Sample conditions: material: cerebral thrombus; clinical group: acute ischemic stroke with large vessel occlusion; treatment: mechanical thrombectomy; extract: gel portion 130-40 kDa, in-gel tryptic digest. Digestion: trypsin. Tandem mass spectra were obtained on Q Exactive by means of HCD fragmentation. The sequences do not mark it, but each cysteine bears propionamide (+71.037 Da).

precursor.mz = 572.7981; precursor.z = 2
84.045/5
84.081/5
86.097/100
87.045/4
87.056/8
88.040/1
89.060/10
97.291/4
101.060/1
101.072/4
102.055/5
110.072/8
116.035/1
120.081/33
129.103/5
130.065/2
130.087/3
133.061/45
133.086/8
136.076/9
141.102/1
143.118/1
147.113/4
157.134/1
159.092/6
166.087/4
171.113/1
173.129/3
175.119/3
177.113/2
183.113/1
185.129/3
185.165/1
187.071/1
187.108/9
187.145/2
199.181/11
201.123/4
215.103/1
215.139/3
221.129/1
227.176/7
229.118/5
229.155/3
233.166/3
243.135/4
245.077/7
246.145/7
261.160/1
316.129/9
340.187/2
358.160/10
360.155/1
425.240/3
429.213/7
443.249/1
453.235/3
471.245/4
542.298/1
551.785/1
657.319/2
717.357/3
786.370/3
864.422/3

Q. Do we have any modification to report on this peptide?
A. None.

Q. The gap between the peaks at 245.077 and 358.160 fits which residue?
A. Observed 113.083, residue mass 113.084, matched to leucine or isoleucine (L/I).

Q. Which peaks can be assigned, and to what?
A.
133.061  y1
246.145  y2
245.077  b2
358.160  b3
471.245  b4
657.319  b5
786.370  b6
116.035  y1-NH3
229.118  y2-NH3
453.235  b4-H2O
102.055  a1
443.249  a4
199.181  internal-LI-CO
215.139  internal-EL-CO
227.176  internal-LI
243.135  internal-EL
316.129  internal-WE
429.213  internal-IWE
542.298  internal-LIWE
84.045  Imm-E-H2O
86.097  Imm-L/I
87.056  Imm-N
88.040  Imm-D
159.092  Imm-W

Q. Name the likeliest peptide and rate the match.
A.
- EDLIWELLN - firm

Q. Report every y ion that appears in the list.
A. y1 and y2.

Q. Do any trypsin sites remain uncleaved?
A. Count: 0.